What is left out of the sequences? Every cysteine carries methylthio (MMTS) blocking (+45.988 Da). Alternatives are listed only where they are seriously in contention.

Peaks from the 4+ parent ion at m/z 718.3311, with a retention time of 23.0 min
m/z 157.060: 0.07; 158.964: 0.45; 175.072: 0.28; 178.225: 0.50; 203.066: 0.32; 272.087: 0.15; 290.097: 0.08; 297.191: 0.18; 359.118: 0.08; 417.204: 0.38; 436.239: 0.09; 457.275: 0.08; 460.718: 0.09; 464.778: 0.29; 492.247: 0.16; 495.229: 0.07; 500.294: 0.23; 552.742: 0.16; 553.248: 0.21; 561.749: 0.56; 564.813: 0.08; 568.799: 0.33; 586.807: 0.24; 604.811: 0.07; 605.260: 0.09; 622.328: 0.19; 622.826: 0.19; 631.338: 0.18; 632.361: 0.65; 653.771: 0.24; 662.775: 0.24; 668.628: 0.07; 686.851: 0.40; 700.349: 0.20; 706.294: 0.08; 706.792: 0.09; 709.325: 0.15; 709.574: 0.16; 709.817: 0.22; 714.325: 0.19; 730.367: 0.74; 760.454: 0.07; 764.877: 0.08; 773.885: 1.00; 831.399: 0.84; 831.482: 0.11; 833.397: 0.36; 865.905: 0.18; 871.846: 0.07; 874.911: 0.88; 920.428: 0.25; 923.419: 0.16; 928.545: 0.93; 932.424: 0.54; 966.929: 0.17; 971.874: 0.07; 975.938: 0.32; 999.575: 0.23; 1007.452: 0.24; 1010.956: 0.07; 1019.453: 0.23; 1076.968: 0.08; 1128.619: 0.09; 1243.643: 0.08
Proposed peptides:
1) KKAESSSDSSDSDSSEDEAPAKPVSTTK (99%)
Mods: none
Elemental formula: C114H188N32O54
Mass error: +0.1 ppm
Share of listed intensity explained: 83%
Bonds covered: 19 of 27
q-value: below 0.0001
Protein: Nucleolar and coiled-body phosphoprotein 1 (Nolc1, E9Q5C9)
Position in protein: 366-393
Organism: Mus musculus
Fragment ions: 157.060 int. SS-H2O, 175.072 int. SS, 203.066 int. SD, 272.087 int. SSD-H2O, 290.097 int. SSD, 297.191 int. PAK, 417.204 b8++, 436.239 y4, 457.275 b4, 460.718 b9++, 464.778 y9++, 495.229 b10-H2O++, 500.294 y10++, 552.742 b11-H2O++, 553.248 b11-H2O++ M+1, 561.749 b11++, 564.813 y11++, 605.260 b12++, 622.328 y12++, 622.826 y12++ M+1, 631.338 b6, 632.361 y6, 653.771 b13-H2O++, 662.775 b13++, 686.851 y13++, 706.294 b14++, 706.792 b14++ M+1, 730.367 y14++, 760.454 y7, 764.877 y15-H2O++, 773.885 y15++, 831.399 y16++, 831.482 y8, 833.397 b8, 865.905 y17-H2O++, 871.846 b17++, 874.911 y17++, 920.428 b9, 923.419 y18-H2O++, 928.545 y9, 932.424 y18++, 966.929 y19-H2O++, 971.874 b19++, 975.938 y19++, 999.575 y10, 1007.452 b10, 1010.956 y20-NH3++, 1019.453 y20++, 1076.968 y21++, 1128.619 y11, 1243.643 y12

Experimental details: The sample is from Mus musculus. Experimental condition: strain: TSGFP trophoblast stem cell line; material: trophoblast stem cells; genotype: Tbl1x-3xFlag overexpression; treatment: PD0325901; dose: 3 µM; extract: anti-FLAG co-immunoprecipitation of nuclear extract, on-bead digest; method: Orbitrap Fusion Lumos. The protein sample was treated with trypsin for digestion. Tandem mass spectra were obtained by HCD.